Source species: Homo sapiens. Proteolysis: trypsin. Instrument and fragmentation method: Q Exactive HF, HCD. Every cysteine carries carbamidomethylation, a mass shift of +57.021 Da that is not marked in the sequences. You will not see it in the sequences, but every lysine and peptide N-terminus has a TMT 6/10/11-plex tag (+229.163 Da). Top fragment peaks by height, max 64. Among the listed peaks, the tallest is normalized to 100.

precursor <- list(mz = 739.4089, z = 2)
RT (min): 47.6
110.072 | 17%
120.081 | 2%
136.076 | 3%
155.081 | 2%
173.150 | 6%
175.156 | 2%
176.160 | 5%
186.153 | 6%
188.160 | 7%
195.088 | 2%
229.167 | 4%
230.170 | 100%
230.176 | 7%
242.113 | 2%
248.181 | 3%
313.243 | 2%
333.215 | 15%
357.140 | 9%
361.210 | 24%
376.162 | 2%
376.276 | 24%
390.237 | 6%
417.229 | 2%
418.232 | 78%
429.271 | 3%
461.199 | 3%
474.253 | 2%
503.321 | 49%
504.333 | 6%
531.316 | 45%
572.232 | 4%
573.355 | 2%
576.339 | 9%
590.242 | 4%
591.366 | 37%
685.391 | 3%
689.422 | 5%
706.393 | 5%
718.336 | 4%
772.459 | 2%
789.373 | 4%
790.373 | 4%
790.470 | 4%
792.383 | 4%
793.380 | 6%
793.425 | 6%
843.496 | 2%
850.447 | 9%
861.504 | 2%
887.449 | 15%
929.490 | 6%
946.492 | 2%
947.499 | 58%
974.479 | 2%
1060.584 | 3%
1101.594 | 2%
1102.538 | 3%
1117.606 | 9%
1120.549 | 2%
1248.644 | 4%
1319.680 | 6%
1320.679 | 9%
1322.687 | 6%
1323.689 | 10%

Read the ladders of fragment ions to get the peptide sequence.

The 2+ precursor ion, m/z 739.4089, has neutral mass 1476.803 Da.

The y ladder begins at 19.018 (water plus a proton) and is read from the C-terminus:
y1 376.276: +357.258 = K(+229.16)
y2 504.333: +128.057 = Q
y3 591.366: +87.033 = S
y4 706.393: +115.027 = D
y5 793.425: +87.032 = S
y6 850.447: +57.022 = G
y7 947.499: +97.052 = P
y8 1060.584: +113.085 = L/I
y9 1117.606: +57.022 = G
What is left from the last y ion to MH+: 360.20 = M with the terminal +229.16

b series, read from the N-terminus, starting from a proton (1.007):
b1 361.210: +360.203 = M with the terminal +229.16
b2 418.232: +57.022 = G
b3 531.316: +113.084 = L/I
b5 685.391: +154.075 = a gap (could be G + P, in either order)
b7 887.449: +202.058 = a gap (could be A + M, or D + S, in either order)
b8 974.479: +87.030 = S
b9 1102.538: +128.059 = Q
From the end of the b ladder to the whole peptide (MH+, less water): 357.26 = K(+229.16)

The sequence assigned to this spectrum is MGLPGSDSQK, and its computed mass is 1476.801 Da. These steps cannot tell L from I.

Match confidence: almost certain
Explained peaks:
- PG internal, 155.081
- whole tag, 230.170
- PGS internal, 242.113
- a(1), 333.215
- PGSD internal, 357.140
- b(1), 361.210
- y(1), 376.276
- a(2), 390.237
- b(2), 418.232
- y(7)²⁺, 474.253
- a(3), 503.321
- y(2), 504.333
- b(3), 531.316
- PGSDSQ internal, 572.232
- y(3)-H2O, 573.355
- y(3), 591.366
- b(5), 685.391
- y(4), 706.393
- y(5), 793.425
- y(6), 850.447
- b(7), 887.449
- y(7)-H2O, 929.490
- a(8), 946.492
- y(7), 947.499
- b(8), 974.479
- y(8), 1060.584
- b(9), 1102.538
- y(9), 1117.606